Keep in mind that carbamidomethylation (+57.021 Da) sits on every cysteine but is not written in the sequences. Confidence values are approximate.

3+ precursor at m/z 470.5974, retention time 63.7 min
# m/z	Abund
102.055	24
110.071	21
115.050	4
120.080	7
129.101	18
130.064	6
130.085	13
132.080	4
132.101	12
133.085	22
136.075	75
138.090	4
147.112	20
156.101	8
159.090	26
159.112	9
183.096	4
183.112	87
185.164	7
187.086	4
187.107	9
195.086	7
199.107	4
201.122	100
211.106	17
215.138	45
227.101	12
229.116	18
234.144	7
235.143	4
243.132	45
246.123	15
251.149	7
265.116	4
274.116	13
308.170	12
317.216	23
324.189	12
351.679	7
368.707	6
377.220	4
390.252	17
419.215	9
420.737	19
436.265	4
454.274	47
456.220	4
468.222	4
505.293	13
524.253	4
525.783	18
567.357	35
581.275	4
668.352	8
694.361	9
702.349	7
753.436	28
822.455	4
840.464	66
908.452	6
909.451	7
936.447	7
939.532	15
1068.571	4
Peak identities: y1 +K = 147.112, y3 +GL = 317.216, y3^2+ = 159.112, y4 +H = 454.274, y5 +L = 567.357, y6 +W = 753.436, y6^2+ = 377.220, y7 +S = 840.464, y7^2+ = 420.737, y8 +V = 939.532, y9 +E = 1068.571, b2 +EV = 229.116, y1-H2O = 129.101, y1-NH3 = 130.085, y4-H2O = 436.265, y6-NH3^2+ = 368.707, y7-H2O = 822.455, y9-H2O^2+ = 525.783, b2-H2O = 211.106, b3-H2O = 324.189, a1 = 102.055, a2 = 201.122, internal VS = 187.107, internal HG = 195.086, internal LE-CO = 215.138, internal LE = 243.132, internal SW-CO = 246.123, internal LH = 251.149, internal SW = 274.116, internal LHG = 308.170, internal SWLH = 524.253, imm. H = 110.071, imm. W = 159.090
Top candidate: EVLEVSWLHGLK [confident]
Modified residues: none
Formula: C66H104N16O18
Theoretical neutral mass: 1408.7715 Da
Intensity explained: 65%
Cleavages seen: 9 of 11

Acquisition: The sample is from Homo sapiens. Recorded for this sample: material: urine; method: MStern blot, Q Exactive, 75 min gradient, DDA. The spectra were recorded with HCD fragmentation.